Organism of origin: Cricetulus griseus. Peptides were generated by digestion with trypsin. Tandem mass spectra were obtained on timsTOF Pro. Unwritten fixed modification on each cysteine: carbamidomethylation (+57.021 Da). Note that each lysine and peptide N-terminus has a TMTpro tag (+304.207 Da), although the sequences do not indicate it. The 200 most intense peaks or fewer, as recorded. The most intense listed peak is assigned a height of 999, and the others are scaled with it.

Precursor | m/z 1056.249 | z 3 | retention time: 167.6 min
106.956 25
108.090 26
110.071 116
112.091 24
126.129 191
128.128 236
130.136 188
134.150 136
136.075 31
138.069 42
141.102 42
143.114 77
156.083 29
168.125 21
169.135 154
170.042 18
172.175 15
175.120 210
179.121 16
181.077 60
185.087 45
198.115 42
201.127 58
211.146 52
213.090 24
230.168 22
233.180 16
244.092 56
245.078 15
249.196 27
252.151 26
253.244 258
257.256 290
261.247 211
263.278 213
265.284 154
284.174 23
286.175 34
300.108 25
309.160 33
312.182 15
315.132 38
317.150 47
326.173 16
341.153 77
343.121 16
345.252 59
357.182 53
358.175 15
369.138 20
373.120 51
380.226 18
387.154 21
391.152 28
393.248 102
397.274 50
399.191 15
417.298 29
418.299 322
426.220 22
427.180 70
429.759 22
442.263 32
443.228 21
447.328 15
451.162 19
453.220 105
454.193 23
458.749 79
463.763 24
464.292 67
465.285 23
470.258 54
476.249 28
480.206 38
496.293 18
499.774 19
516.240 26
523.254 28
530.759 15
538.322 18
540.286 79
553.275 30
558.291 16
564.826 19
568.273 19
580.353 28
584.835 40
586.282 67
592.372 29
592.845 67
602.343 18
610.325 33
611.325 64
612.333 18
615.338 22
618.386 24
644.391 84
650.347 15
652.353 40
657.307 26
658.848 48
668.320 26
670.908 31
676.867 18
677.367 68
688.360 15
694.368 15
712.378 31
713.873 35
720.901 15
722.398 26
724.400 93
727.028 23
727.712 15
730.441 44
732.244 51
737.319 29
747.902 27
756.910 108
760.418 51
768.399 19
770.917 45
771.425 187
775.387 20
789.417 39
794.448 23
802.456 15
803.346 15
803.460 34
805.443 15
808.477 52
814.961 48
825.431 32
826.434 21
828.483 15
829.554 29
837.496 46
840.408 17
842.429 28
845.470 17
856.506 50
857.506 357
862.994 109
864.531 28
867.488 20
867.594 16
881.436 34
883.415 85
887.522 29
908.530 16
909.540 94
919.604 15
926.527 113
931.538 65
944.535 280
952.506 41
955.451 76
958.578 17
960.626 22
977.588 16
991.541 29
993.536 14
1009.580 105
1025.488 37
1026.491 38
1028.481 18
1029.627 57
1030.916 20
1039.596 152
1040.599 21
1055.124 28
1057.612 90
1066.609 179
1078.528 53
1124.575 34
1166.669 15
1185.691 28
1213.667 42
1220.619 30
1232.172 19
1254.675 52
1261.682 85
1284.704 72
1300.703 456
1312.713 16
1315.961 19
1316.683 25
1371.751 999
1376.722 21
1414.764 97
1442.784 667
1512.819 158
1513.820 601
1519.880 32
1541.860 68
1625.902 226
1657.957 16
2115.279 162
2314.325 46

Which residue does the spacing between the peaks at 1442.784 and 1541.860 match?
The interval measures 99.076 and matches valine (V), residue mass 99.068.

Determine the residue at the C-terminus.
The residue is arginine (R).

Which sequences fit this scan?
* IPENVSLQDAAVLPVSYGTAILAVEHR, almost certain, 99%

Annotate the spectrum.
175.120 = y1 +R, 312.182 = y2 +H, 540.286 = y4 +VE, 611.325 = y5 +A, 724.400 = y6 +L, 837.496 = y7 +I, 908.530 = y8 +A, 1009.580 = y9 +T, 1066.609 = y10 +G, 615.338 = y11²⁺ +Y, 1316.683 = y12 +S, 658.848 = y12²⁺, 1512.819 = y14 +PV, 756.910 = y14²⁺, 1625.902 = y15 +L, 862.994 = y16²⁺ +V, 991.541 = y19²⁺ +DAA, 418.299 = b1 +I, 644.391 = b3 +PE, 857.506 = b5 +NV, 944.535 = b6 +S, 1185.691 = b8 +LQ, 1300.703 = b9 +D, 1371.751 = b10 +A, 1442.784 = b11 +A, 1541.860 = b12 +V, 523.254 = y4-NH3, 496.293 = y9-H2O²⁺, 650.347 = y12-NH3²⁺, 747.902 = y14-H2O²⁺, 926.527 = b6-H2O, 1039.596 = b7-H2O, 211.146 = int. LP, 244.092 = int. EN, 286.175 = int. TAI, 315.132 = int. QDA, 110.071 = imm. H, 136.075 = imm. Y, 126.129 = reporter ion, 128.128 = reporter ion, 130.136 = reporter ion, 134.150 = reporter ion, 612.333 = y5 13C, 1040.599 = b7-H2O 13C

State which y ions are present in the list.
y1, y2, y4, y5, y6, y7, y8, y9, y10, y11, y12, y14, y15, y16 and y19.

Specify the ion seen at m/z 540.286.
Peak at m/z 540.286, assigned y4: the last 4 residues (VEHR), charge 1+.

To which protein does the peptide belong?
Crystallin zeta like 2 (LOC100752419, A0A8C2QFB0), residues 133 to 159; the same sequence is also encoded elsewhere (other genes: 2).

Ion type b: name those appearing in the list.
b1, b3, b5, b6, b8, b9, b10, b11 and b12.